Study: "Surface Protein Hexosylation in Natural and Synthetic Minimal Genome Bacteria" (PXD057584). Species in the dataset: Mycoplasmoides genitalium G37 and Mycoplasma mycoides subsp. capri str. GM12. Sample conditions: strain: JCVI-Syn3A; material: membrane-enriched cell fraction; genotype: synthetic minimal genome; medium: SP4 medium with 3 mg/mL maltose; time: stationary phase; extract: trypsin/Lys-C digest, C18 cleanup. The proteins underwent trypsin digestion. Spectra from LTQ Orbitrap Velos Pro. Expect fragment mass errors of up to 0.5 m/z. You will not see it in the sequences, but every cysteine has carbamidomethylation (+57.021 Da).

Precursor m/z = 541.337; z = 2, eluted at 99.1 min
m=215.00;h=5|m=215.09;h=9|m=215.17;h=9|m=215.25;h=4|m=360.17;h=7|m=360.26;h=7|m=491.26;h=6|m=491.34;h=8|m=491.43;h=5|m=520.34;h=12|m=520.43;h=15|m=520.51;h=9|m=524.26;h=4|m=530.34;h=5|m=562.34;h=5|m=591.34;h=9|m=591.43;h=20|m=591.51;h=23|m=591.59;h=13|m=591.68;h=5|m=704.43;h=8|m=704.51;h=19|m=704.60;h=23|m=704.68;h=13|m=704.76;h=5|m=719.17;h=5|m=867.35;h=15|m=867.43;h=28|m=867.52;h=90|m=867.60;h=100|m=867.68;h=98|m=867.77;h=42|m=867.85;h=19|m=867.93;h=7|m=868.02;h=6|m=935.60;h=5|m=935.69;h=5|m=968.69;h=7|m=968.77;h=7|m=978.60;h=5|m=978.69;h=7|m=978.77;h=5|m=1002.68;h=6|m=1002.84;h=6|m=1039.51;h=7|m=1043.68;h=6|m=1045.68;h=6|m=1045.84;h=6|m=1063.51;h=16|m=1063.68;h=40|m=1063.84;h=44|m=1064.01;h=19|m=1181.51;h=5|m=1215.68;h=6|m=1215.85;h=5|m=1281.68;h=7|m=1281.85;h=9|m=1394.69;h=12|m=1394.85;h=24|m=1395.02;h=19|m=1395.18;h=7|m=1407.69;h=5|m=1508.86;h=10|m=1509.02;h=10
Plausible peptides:
1) LTYLAFIIK	0.90
Modifications: none | Elemental formula: C55H88N10O12 | Calculated mass: 1080.6583 Da | Bonds covered: 6 of 8 | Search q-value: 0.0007
Peak labels: 867.60 is y7; 591.51 is y5; 704.60 is y6; 520.43 is y4; 215.09 is b2; 491.34 is b4; 360.26 is b3-H2O; 968.69 is y8; 935.69 is b8; 562.34 is b5